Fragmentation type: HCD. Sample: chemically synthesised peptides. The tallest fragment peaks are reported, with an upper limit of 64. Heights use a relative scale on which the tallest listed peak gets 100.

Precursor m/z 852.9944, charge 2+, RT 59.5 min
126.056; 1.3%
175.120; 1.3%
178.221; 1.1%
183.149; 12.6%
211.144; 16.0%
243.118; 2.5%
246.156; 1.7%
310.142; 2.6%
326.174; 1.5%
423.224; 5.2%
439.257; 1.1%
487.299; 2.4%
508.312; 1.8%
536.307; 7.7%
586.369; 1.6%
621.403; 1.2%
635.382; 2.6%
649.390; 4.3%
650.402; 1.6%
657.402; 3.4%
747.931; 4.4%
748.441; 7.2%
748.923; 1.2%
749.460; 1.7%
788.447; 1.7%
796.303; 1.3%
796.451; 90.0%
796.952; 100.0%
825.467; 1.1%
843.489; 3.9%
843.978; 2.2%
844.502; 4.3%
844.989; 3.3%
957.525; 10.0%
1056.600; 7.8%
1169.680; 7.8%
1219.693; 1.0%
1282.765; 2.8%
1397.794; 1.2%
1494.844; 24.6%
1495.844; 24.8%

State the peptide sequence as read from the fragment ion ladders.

Precursor neutral mass is 1703.974 Da (m/z 852.9944, charge state 2+).

y ladder from the C-terminus, baseline water + proton = 19.018:
y1 175.120: +156.102 = R
y2 246.156: +71.036 = A
y4 487.299: +241.143 = a gap that fits L/I + Q (order open)
y5 586.369: +99.070 = V
y6 657.402: +71.033 = A
y7 843.489: +186.087 = W
y8 957.525: +114.036 = N
y9 1056.600: +99.075 = V
y10 1169.680: +113.080 = L/I
y11 1282.765: +113.085 = L/I
y12 1397.794: +115.029 = D
y13 1494.844: +97.050 = P
From the last y ion to the whole peptide (MH+): 210.14 = a gap that fits L/I + P (order open)

For the b series, read from the N-terminus and start from a proton (1.007):
b2 211.144: +210.137 = a gap that fits L/I + P (order open)
b4 423.224: +212.080 = a gap that fits D + P (order open)
b5 536.307: +113.083 = L/I
b6 649.390: +113.083 = L/I

The steps fix {210.137}PDLLVNWAV{241.143}AR, where a mass stands for residues that they leave open. Leu and Ile weigh the same, so both are written L.

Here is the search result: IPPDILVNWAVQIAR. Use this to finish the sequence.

210.137: IP, 210.137 by calculation
241.143: QI, 241.143 by calculation
The whole peptide comes to 1703.972 Da, against 1703.974 measured.

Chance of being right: 0.99
Assignments:
175.12: y1
183.15: a2
211.14: b2
246.16: y2
310.14: internal PPD
326.17: internal PDI
423.22: b4
439.26: internal PDIL
487.30: y4
508.31: a5
536.31: b5
586.37: y5
649.39: b6
657.40: y6
747.93: y13++
796.45: y14++
796.95: y14++ isotope
843.49: y7
843.98: prec-H2O++
844.50: b8-H2O
957.53: y8
1056.60: y9
1169.68: y10
1282.77: y11
1397.79: y12
1494.84: y13
1495.84: y13 isotope